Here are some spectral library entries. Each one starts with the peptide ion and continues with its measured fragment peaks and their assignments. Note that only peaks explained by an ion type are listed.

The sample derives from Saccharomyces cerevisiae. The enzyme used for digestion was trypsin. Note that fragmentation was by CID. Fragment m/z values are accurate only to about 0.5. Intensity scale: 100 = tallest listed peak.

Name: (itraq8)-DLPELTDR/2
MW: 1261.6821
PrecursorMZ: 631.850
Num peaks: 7
420.11 68 b1
504.17 47 y4
533.29 21 b2
730.24 20 y6
759.36 48 b4
843.56 100 y7
1088.61 57 b7
Est. probability: 0.90

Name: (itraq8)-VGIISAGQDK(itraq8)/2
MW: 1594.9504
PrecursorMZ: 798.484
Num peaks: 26
376.30 14 a1
404.19 43 b1
451.25 86 y1
461.17 29 b2
546.21 10 a3
566.28 20 y2
574.30 74 b3
687.29 64 b4
688.42 8 b4+i
751.27 46 y4
752.12 7 y4+i
774.51 22 b5
789.38 18 precursor-18^2
822.35 19 y5
827.58 25 b6-18
845.46 23 b6
909.35 79 y6
910.28 7 y6+i
1022.50 70 y7
1023.39 8 y7+i
1030.64 18 b8
1135.67 10 y8
1145.67 86 b9
1146.75 13 b9+i
1192.70 100 y9
1193.77 8 y9+i
Est. probability: 0.99

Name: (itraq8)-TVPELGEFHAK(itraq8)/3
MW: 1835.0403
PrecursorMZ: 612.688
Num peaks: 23
330.20 30 y3^2
403.93 29 y4^2
451.19 80 y1
452.18 5 y1+i
505.19 21 b2
506.31 7 b2+i
522.14 100 y2
523.28 12 y2+i
553.27 43 y7^2
580.33 6 b8-18^2
657.82 75 b9^2
659.30 43 y3
660.31 8 y3+i
666.42 12 y9^2
693.33 54 b10^2
731.27 21 b4
844.34 13 b5
901.31 5 b6
992.33 4 y6
1030.45 34 b7
1031.43 8 b7+i
1177.61 49 b8
1178.72 11 b8+i
Est. probability: 0.99

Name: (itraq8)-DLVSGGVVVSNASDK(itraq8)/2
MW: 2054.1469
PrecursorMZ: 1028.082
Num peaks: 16
420.34 80 b1
451.36 70 y1
533.25 76 b2
632.23 71 b3
719.39 23 b4
925.22 84 y6
1123.49 66 y8
1130.60 83 b9
1131.72 24 b9+i
1217.58 27 b10
1313.65 100 b11-18
1336.69 41 y11
1402.70 46 b12
1423.60 81 y12
1424.60 21 y12+i
1604.87 39 b14
Est. probability: 0.99